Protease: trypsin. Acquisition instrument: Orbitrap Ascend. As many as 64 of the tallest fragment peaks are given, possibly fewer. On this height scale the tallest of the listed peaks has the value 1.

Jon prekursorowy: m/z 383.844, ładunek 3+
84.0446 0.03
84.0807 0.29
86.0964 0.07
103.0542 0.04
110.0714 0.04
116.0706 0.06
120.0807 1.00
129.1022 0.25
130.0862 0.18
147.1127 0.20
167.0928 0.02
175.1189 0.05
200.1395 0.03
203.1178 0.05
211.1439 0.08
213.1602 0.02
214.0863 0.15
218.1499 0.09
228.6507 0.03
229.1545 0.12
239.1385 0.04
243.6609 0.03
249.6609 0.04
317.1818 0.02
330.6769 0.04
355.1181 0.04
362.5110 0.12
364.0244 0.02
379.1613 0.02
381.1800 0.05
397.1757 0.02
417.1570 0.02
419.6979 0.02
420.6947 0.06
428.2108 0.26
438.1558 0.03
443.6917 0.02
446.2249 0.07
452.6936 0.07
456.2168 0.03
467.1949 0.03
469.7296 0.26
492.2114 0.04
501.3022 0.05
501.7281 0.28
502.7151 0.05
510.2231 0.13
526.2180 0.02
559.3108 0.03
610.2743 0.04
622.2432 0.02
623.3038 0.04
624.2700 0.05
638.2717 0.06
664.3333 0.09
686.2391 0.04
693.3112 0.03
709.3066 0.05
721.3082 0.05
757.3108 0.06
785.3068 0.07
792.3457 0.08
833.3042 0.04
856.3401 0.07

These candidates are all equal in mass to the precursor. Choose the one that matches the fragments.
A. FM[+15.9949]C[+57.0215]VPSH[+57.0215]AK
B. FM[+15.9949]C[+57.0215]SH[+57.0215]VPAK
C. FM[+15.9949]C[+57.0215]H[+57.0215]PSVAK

C, that is, FM[+15.9949]C[+57.0215]H[+57.0215]PSVAK. Count the b and y ions that match: 4 for A, 4 for B and 7 for C.

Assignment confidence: 0.90
Peak annotations: [(84.0807, "imm(K-17)"), (110.0714, "imm(H)"), (120.0807, "imm(F)"), (129.1022, "y1-18"), (130.0862, "y1-17"), (147.1127, "y1"), (200.1395, "y2-18"), (218.1499, "y2"), (362.5110, "parent-64^3+"), (417.1570, "b6^2+"), (419.6979, "y7-17^2+"), (428.2108, "y7^2+"), (469.7296, "y8-64^2+"), (501.3022, "y5"), (501.7281, "y8^2+"), (833.3042, "b6")]